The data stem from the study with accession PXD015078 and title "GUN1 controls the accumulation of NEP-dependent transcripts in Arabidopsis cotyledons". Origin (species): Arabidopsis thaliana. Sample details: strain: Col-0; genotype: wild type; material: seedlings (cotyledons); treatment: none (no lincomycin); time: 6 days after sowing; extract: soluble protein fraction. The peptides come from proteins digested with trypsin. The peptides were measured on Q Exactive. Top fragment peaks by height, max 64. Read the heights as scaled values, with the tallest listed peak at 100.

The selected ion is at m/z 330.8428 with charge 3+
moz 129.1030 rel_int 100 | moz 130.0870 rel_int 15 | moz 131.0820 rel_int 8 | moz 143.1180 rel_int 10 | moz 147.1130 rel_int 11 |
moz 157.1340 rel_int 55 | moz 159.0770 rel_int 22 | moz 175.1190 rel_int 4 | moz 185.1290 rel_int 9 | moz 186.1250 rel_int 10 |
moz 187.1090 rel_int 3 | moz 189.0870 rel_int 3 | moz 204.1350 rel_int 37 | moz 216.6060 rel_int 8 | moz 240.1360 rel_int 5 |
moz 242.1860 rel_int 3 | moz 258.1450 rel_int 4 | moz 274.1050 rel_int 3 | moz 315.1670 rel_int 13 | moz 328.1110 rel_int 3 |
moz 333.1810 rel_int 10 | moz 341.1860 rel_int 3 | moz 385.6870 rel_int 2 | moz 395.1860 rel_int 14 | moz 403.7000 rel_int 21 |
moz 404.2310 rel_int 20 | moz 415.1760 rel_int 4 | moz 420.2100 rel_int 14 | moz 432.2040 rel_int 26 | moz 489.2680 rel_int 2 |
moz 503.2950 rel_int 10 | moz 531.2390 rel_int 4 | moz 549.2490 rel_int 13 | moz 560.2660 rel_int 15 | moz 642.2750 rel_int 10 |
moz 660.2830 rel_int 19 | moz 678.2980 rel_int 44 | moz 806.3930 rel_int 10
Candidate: AIKEESEGK
Match probability: 99%
PTMs: none
Chemical formula: C41H71N11O17
Precursor mass error: +3.7 ppm
Observed mass: 989.507 Da
Order not shown by the fragments: A1-I2
Fragment ions: 129.1030 = y1-H2O, 157.1340 = a2, 678.2980 = y6, 204.1350 = y2, 403.7000 = y7^2+, 660.2830 = y6-H2O, 130.0870 = y1-NH3, 395.1860 = y7-NH3^2+, 420.2100 = y4, 315.1670 = y3-H2O, 549.2490 = y5, 147.1130 = y1, 333.1810 = y3, 806.3930 = y7, 186.1250 = y2-H2O, 185.1290 = b2, 240.1360 = int(KE-H2O), 531.2390 = y5-H2O, 258.1450 = int(KE), 242.1860 = int(IK), 187.1090 = y2-NH3, 274.1050 = int(SEG), 385.6870 = b7-NH3^2+